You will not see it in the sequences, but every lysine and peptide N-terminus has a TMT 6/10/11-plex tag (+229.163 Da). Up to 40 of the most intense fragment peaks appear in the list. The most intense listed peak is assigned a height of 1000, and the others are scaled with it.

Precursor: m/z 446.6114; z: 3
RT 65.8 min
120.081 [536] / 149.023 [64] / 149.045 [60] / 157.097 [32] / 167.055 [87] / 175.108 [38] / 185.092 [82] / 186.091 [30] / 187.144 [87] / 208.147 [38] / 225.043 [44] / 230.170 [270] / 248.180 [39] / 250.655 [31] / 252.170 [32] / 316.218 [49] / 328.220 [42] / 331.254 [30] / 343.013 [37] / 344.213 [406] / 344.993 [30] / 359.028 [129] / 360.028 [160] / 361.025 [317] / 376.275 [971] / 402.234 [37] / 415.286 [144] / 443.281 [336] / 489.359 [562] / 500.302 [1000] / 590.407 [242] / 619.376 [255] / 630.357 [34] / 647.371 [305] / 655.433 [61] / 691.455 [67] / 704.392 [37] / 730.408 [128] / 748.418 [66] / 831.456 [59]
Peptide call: NVGFTTLK, firm
Elemental formula: C56[13C]8H106N12[15N]2O16; Intensity explained: 78%; Bond coverage: 7 of 7; Observed mass: 1336.812 Da; Order not fixed by the main ion series: none
Matched peaks: 500.302 [b3+], 376.275 [y1+], 489.359 [y2+], 120.081 [imm F], 344.213 [b1+], 443.281 [b2+], 647.371 [b4+], 230.170 [tag ion], 619.376 [a4+], 590.407 [y3+], 415.286 [a2+], 730.408 [b5-H2O+], 691.455 [y4+], 748.418 [b5+], 831.456 [b6-H2O+], 316.218 [a1+], 157.097 [internal VG]

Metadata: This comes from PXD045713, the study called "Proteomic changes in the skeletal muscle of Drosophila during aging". Sample organism: Drosophila melanogaster. Recorded for this sample: run type: fraction series; strain: w1118; material: thorax (skeletal muscle), male; mixed conditions: age 1 week and 8 weeks; fraction: 7. The peptides result from digestion with trypsin. The mass spectrometer used was Orbitrap Fusion, with HCD as the fragmentation method.